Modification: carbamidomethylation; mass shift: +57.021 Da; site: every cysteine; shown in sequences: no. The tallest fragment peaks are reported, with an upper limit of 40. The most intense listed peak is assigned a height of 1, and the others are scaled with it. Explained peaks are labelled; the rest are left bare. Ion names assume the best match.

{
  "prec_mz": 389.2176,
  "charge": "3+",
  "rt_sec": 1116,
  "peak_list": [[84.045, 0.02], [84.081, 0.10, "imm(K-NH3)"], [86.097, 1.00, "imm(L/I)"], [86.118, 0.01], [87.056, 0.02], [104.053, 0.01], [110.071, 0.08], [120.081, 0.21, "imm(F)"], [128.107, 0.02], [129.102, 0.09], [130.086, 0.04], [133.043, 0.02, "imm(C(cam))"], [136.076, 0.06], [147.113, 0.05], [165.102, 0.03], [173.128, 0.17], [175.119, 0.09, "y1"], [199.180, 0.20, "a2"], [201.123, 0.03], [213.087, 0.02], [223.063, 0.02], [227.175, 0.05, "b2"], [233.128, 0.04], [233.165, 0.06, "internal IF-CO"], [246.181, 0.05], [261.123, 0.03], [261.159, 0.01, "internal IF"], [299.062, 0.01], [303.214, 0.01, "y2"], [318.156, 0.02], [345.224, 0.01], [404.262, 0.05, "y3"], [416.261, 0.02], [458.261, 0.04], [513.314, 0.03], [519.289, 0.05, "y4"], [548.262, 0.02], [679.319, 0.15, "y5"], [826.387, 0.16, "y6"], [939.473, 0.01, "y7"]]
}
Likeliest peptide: ILIFCDTKR (0.99)
Molecular formula: C52H88N14O14S; Matched intensity: 70%; Cleavages seen: 7 of 8; Protein's organism: Plasmodium falciparum; Stretches of unproven order: none

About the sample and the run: The biological source of the sample is Plasmodium falciparum 3D7. Experimental condition: strain: 3D7; genotype: PfMed31 HA-tagged; treatment: bait: PfMed31-HA. Digestion of the proteins employed trypsin. MS used: Q Exactive.